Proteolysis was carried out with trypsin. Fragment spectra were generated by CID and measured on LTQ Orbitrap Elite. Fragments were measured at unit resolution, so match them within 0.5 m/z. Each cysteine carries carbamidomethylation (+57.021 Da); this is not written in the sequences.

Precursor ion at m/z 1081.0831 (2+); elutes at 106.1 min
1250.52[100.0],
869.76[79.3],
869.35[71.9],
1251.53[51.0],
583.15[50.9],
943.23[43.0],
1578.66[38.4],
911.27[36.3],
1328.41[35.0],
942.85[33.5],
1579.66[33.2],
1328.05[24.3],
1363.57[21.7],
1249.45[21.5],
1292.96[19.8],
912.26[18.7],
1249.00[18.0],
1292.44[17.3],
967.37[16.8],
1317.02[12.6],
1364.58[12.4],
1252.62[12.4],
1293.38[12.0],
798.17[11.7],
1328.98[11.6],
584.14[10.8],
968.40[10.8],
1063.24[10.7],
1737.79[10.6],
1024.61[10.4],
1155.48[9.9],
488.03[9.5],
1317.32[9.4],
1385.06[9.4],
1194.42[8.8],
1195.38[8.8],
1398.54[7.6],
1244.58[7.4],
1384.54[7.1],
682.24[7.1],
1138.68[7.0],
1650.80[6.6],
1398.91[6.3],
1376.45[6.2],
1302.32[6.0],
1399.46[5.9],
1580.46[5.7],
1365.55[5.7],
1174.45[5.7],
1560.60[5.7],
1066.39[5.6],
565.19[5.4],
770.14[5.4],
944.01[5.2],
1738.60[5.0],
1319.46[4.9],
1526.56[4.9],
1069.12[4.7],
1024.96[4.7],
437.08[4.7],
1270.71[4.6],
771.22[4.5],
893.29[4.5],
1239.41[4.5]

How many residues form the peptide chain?
20 amino acid residues.

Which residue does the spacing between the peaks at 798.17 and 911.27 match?
The spacing comes out at 113.10. That corresponds to leucine or isoleucine (L/I), residue mass 113.08.

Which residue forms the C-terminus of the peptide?
Lysine, K.

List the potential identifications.
1. YIFPGGYIPSVGEVVPPLEK	0.99

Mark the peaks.
583.15 y(5), 682.24 y(6) +V, 967.37 y(9) +GEV, 1066.39 y(10) +V, 1250.52 y(12) +PS, 1363.57 y(13) +I, 1526.56 y(14) +Y, 1737.79 y(17) +PGG, 869.76 y(17) 2+, 943.23 y(18) 2+ +F, 798.17 b(7), 911.27 b(8) +I, 1194.42 b(11) +PSV, 1578.66 b(15), 565.19 y(5)-H2O, 1560.60 b(15)-H2O, 770.14 a(7), 584.14 y(5) iso1, 912.26 b(8) iso1, 968.40 y(9) iso1, 1364.58 y(13) iso1, 1579.66 b(15) iso1, 1738.60 y(17) iso1

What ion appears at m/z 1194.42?
m/z 1194.42 is identified as b(11), representing the first 11 residues (YIFPGGYIPSV), charge 1+.